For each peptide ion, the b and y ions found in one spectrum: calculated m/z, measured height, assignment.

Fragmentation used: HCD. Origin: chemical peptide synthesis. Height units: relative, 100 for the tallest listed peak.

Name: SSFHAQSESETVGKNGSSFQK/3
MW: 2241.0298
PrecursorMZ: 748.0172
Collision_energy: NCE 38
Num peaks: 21
147.113 51 y1+
275.171 25 y2+
422.240 10 y3+
459.199 55 b4+
476.746 10 y9++
509.272 10 y4+
530.236 57 b5+
653.325 36 y6+
658.294 55 b6+
745.326 21 b7+
749.363 8 y14++
767.368 77 y7+
874.369 43 b8+
895.463 20 y8+
952.485 100 y9+
961.401 25 b9+
1051.553 22 y10+
1090.444 28 b10+
1152.601 8 y11+
1191.491 10 b11+
1347.581 8 b13+

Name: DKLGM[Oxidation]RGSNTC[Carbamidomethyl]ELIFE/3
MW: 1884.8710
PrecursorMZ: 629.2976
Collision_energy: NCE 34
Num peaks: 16
148.060 64 y1+
244.129 6 b2+
295.129 100 y2+
357.213 4 b3+
408.213 1 y3+
488.237 2 b9++
538.761 6 b10++
618.777 13 b11++
683.298 76 b12++
739.840 52 b13++
774.393 2 b7+
796.382 10 b14++
821.882 1 y14++
975.468 2 b9+
1076.515 2 b10+
1365.589 1 b12+

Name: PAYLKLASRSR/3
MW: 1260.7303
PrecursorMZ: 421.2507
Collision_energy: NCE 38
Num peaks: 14
169.097 56 b2+
175.119 16 y1+
288.664 7 y5++
332.160 13 b3+
345.206 18 y6++
409.254 65 y7++
445.245 14 b4+
465.796 67 y8++
505.284 9 y4+
547.327 76 y9++
576.321 21 y5+
582.846 100 y10++
689.405 30 y6+
817.500 16 y7+